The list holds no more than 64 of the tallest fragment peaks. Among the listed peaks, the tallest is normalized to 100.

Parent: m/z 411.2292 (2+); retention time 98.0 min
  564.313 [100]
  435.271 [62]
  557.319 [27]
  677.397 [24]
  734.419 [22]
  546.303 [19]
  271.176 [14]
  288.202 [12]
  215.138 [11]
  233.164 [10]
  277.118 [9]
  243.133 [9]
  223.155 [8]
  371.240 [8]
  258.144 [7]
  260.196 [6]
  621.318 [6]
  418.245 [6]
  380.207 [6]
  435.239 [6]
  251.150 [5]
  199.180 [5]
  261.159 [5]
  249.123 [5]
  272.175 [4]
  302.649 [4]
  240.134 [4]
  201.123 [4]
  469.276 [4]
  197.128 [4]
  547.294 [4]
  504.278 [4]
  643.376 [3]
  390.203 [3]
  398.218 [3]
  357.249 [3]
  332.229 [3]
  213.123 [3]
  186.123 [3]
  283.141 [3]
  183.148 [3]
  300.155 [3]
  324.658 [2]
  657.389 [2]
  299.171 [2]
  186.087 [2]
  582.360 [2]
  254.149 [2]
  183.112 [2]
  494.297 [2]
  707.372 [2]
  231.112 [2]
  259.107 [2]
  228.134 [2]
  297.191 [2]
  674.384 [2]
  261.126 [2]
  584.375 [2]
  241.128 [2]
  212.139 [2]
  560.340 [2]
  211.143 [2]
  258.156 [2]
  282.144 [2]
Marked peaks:
LE-CO internal 215.138
FI-CO internal 233.164
b3-H2O 240.134
LE internal 243.133
EF-CO internal 249.123
b3 258.144
EF-H2O internal 259.107
FI internal 261.159
y2-NH3 271.176
EF internal 277.118
GLE-H2O internal 282.144
y2 288.202
GLE internal 300.155
LEF internal 390.203
y3-NH3 418.245
y3 435.271
y4-H2O 546.303
y4 564.313
y5 677.397
y6 734.419
Matches:
#1 SGLEFIR, probability 99%
Mods: none
Formula: C37H60N10O11
Calculated mass: 820.4443 Da
Mass error: -0.6 ppm
Matched intensity: 66%
Backbone bonds with an ion: 5 of 6
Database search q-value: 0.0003
Order taken from the database: I6-R7

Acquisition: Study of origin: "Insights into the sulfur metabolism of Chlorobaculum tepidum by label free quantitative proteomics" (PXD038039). organism=Chlorobaculum tepidum TLS. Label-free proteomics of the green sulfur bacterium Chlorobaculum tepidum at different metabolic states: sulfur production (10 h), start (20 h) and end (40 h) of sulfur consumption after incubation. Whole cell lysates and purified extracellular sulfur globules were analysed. Recorded for this sample: material: whole cell lysate; time: 20 hours post incubation. The proteins underwent trypsin digestion. Ions fragmented via HCD.